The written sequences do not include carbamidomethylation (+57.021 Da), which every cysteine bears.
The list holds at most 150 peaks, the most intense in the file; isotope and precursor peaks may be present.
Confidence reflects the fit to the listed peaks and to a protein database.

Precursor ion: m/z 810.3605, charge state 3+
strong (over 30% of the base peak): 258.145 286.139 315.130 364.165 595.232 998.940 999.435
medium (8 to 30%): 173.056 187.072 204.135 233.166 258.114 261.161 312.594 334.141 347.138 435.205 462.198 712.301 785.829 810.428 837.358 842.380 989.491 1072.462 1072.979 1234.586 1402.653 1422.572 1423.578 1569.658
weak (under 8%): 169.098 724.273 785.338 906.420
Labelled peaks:
b2	173.056
internal GE	187.072
y2	204.135
internal LF-CO	233.166
a3	258.145
internal LF	261.161
b3	286.139
internal GEQ	315.130
internal FGE	334.141
y3-NH3	347.138
y3	364.165
y4	435.205
internal FGEQ	462.198
y5	595.232
y6	724.273
y13++	785.338
b9-H2O	989.491
y17++	998.940
y17++ M+1	999.435
y18++	1072.462
y12	1422.572
y12 M+1	1423.578
y13	1569.658
Putative peptide: DGLFGEQIFGPSRDWECACGK, probability 0.99
Elemental formula: C105H153N29O34S2
Calculated monoisotopic mass: 2428.0576 Da
Mass error: +0.8 ppm
Explained intensity: 83%
Neutral mass: 2428.060 Da

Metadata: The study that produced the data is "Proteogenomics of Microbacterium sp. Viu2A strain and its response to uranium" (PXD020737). The sample was prepared from Microbacterium sp. The digesting enzyme was trypsin. MS instrument: Q Exactive HF.